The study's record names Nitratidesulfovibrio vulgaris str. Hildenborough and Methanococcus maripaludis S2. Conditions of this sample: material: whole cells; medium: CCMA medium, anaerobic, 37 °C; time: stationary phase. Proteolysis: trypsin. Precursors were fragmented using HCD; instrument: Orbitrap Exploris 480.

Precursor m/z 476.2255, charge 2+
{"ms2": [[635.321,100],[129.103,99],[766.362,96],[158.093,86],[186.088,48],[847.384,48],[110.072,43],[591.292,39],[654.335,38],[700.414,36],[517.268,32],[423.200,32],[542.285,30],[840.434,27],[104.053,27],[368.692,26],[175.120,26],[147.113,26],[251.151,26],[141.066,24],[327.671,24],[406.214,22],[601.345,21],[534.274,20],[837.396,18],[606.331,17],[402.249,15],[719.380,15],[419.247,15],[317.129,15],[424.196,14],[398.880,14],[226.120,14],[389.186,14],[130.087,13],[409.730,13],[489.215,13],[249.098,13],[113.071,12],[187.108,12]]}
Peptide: NAMTQQMK (99%)
Modified residues: none
Molecular formula: C37H66N12O13S2
Calculated mass: 950.4314 Da
Error: +5.3 ppm
Bond coverage: 6 of 7
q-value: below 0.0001
Organism: Methanococcus maripaludis
Measured neutral mass: 950.436 Da
Order not fixed by the main ion series: Q6-M7
Assignments: 104.053 imm(M), 129.103 y1-H2O+, 130.087 y1-NH3+, 147.113 y1+, 158.093 a2+, 186.088 b2+, 317.129 b3+, 389.186 y3-NH3+, 406.214 y3+, 489.215 internal MTQQ, 534.274 y4+, 635.321 y5+, 766.362 y6+, 837.396 y7+